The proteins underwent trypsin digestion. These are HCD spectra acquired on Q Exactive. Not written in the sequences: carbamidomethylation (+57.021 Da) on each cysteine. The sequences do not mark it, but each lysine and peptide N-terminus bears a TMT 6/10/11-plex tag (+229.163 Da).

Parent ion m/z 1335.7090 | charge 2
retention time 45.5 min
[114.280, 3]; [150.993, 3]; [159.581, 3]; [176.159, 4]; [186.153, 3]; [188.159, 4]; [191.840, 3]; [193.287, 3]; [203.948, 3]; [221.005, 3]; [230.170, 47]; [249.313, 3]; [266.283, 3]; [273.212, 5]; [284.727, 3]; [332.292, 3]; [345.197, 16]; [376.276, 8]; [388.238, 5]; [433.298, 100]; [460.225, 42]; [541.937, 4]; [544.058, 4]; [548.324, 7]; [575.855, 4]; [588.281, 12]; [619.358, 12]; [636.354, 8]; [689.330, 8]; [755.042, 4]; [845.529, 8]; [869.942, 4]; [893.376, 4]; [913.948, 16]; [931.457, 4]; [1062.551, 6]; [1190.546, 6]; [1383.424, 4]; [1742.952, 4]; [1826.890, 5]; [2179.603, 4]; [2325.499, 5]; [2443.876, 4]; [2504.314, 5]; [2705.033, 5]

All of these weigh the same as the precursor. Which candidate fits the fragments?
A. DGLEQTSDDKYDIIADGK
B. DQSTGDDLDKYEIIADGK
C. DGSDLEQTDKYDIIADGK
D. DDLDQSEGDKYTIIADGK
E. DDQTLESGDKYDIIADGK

E - DDQTLESGDKYDIIADGK. Ion types: b and y; matched: 7 for A, 6 for B, 7 for C, 7 for D and 11 for E.

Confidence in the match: 99%
Annotated peaks: whole tag = 230.170, b1 = 345.197, y1 = 376.276, y2 = 433.298, b2 = 460.225, y3 = 548.324, b3 = 588.281, y4 = 619.358, internal DKY = 636.354, b4 = 689.330, y6 = 845.529, b6 = 931.457, b9 = 1190.546